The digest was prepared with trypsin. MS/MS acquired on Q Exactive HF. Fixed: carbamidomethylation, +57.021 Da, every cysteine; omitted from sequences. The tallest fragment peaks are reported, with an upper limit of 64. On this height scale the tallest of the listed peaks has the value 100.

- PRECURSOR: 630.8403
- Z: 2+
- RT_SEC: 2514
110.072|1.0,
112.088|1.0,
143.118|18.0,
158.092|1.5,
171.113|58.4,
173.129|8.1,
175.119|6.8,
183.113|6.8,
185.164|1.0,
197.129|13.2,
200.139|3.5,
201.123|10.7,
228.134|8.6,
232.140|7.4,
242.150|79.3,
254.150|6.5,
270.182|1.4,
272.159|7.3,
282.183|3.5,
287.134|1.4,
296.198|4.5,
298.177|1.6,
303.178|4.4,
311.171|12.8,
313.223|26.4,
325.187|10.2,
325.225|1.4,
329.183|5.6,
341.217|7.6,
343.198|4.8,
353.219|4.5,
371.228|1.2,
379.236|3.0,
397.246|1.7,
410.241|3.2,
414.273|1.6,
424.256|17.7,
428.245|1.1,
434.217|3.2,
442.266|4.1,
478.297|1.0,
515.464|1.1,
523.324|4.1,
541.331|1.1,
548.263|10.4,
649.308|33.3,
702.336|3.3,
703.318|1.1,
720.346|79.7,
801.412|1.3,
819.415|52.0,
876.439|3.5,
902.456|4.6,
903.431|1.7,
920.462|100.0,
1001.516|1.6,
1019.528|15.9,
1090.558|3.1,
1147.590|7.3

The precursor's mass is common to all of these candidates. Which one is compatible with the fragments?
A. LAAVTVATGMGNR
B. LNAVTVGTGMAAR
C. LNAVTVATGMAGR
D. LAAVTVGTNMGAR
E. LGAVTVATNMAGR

Candidate E, LGAVTVATNMAGR.

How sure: very strong
Ion assignments: y1 +R = 175.119, y2 +G = 232.140, y3 +A = 303.178, y4 +M = 434.217, y5 +N = 548.263, y6 +T = 649.308, y7 +A = 720.346, y8 +V = 819.415, y9 +T = 920.462, y10 +V = 1019.528, y11 +A = 1090.558, y12 +G = 1147.590, b2 +LG = 171.113, b3 +A = 242.150, b4 +V = 341.217, b5 +T = 442.266, b6 +V = 541.331, y1-NH3 = 158.092, y7-H2O = 702.336, y7-NH3 = 703.318, y9-H2O = 902.456, y9-NH3 = 903.431, y10-H2O = 1001.516, b5-H2O = 424.256, b6-H2O = 523.324, a2 = 143.118, a4 = 313.223, a5 = 414.273, int VT-CO = 173.129, int VT-H2O = 183.113, int VT = 201.123, int GAV = 228.134, int AVT-H2O = 254.150, int AVT = 272.159, int ATN = 287.134, int GAVT = 329.183, int AVTV = 371.228, imm R-NH3 = 112.088